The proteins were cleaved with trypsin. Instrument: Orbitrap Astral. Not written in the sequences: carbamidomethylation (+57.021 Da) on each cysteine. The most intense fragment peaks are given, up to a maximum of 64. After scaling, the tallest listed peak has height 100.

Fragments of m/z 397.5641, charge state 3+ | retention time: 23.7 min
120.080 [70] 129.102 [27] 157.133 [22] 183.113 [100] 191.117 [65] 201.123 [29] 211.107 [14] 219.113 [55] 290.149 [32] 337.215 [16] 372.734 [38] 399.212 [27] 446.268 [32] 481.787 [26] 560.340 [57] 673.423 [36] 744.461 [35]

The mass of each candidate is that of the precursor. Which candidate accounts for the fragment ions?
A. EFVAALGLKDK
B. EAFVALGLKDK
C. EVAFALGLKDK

C: EVAFALGLKDK.

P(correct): 99%
Peak assignments:
560.340 → y5
673.423 → y6
337.215 → y6²⁺
744.461 → y7
372.734 → y7²⁺
446.268 → y8²⁺
481.787 → y9²⁺
129.102 → y1-H2O
211.107 → b2-H2O
201.123 → a2
191.117 → AF-CO internal
219.113 → AF internal
290.149 → AFA internal
120.080 → imm(F)